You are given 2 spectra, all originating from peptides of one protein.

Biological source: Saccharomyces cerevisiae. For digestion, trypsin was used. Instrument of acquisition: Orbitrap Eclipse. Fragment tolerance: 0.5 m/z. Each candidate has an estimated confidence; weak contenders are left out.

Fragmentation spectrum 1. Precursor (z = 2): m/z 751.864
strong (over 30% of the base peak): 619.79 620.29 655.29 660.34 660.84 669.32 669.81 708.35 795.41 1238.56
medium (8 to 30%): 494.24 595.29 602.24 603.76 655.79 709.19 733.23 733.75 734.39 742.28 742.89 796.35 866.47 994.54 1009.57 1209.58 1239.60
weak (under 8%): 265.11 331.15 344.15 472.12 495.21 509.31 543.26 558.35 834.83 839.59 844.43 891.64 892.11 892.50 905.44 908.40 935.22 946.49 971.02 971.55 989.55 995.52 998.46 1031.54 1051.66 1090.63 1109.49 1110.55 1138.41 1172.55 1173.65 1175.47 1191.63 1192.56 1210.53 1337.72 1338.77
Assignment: KAMYTLSAQDEVF (99%)
Fragment ions: 265.11 [y2], 331.15 [b3], 494.24 [b4], 495.21 [b4 isotope], 509.31 [y4], 595.29 [b5], 619.79 [b11^2+], 669.32 [b12^2+], 708.35 [y6], 709.19 [y6 isotope], 742.89 [precursor-H2O^2+], 795.41 [y7], 796.35 [y7 isotope], 866.47 [b8], 908.40 [y8], 994.54 [b9], 995.52 [b9 isotope], 1009.57 [y9], 1109.49 [b10], 1172.55 [y10], 1173.65 [y10 isotope], 1238.56 [b11], 1239.60 [b11 isotope], 1337.72 [b12], 1338.77 [b12 isotope]

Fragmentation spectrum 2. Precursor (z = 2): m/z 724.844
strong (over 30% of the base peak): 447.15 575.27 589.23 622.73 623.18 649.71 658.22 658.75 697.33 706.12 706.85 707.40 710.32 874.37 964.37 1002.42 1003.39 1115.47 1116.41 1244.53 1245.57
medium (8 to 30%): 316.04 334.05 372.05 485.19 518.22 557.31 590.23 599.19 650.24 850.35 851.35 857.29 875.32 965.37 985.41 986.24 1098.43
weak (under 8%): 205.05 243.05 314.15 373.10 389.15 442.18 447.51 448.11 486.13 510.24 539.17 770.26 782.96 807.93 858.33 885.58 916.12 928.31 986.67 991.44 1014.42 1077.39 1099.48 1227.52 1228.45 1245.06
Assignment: AWNLNQFQIEAD (99%)
Fragment ions: 205.05 [y2], 316.04 [y3-H2O], 334.05 [y3], 372.05 [b3], 373.10 [b3 isotope], 447.15 [y4], 485.19 [b4], 486.13 [b4 isotope], 575.27 [y5], 599.19 [b5], 710.32 [b6-NH3], 850.35 [y7], 851.35 [y7 isotope], 857.29 [b7-NH3], 858.33 [b7-NH3 isotope], 874.37 [b7], 875.32 [b7 isotope], 964.37 [y8], 965.37 [y8 isotope], 985.41 [b8-NH3], 986.24 [b8-NH3 isotope], 1002.42 [b8], 1003.39 [b8 isotope], 1077.39 [y9], 1098.43 [b9-NH3], 1099.48 [b9-NH3 isotope], 1115.47 [b9], 1116.41 [b9 isotope], 1227.52 [b10-NH3], 1228.45 [b10-NH3 isotope], 1244.53 [b10]

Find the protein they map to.
Small ribosomal subunit protein RACK1 (ASC1, P38011).

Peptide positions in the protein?
AWNLNQFQIEAD (180-191), KAMYTLSAQDEVF (229-241).

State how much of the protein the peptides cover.
They cover 8% of the protein, 25 of its 319 residues.